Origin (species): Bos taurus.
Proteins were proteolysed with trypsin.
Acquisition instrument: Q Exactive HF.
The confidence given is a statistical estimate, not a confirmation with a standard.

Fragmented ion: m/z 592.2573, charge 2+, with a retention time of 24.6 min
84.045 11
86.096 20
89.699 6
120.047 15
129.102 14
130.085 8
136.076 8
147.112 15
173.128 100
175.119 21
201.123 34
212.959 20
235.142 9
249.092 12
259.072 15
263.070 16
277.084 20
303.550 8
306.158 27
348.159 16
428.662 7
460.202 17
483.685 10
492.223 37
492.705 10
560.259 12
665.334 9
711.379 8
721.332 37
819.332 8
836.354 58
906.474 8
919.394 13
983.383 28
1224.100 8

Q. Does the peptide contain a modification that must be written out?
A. Yes. On the peptide: oxidation on M3.

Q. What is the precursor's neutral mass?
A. The expression (m/z − 1.00728) × 2 evaluates to 1182.500 Da.

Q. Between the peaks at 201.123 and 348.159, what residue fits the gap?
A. The gap is 147.036, which matches methionine (M) with oxidation, residue mass 147.035.

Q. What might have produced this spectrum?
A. SLM[+15.9949]DQTGEMR
P(correct): 0.99

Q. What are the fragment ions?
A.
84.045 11 immonium E-18
86.096 20 immonium L/I
89.699 6 unknown
120.047 15 unknown
129.102 14 unknown
130.085 8 unknown
136.076 8 unknown
147.112 15 unknown
173.128 100 a2
175.119 21 y1
201.123 34 b2
212.959 20 unknown
235.142 9 unknown
249.092 12 unknown
259.072 15 unknown
263.070 16 int. M[+15.9949]D
277.084 20 unknown
303.550 8 unknown
306.158 27 y2
348.159 16 b3
428.662 7 unknown
460.202 17 unknown
483.685 10 y8-17^2+
492.223 37 y4
492.705 10 unknown
560.259 12 parent-64^2+
665.334 9 unknown
711.379 8 unknown
721.332 37 y6
819.332 8 y7-17
836.354 58 y7
906.474 8 unknown
919.394 13 y8-64
983.383 28 y8
1224.100 8 unknown

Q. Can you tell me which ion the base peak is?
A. The signal at m/z 173.128 corresponds to a2, namely the first 2 residues (SL), charge 1+, minus CO.

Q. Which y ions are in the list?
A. y1, y2, y4, y6, y7 and y8.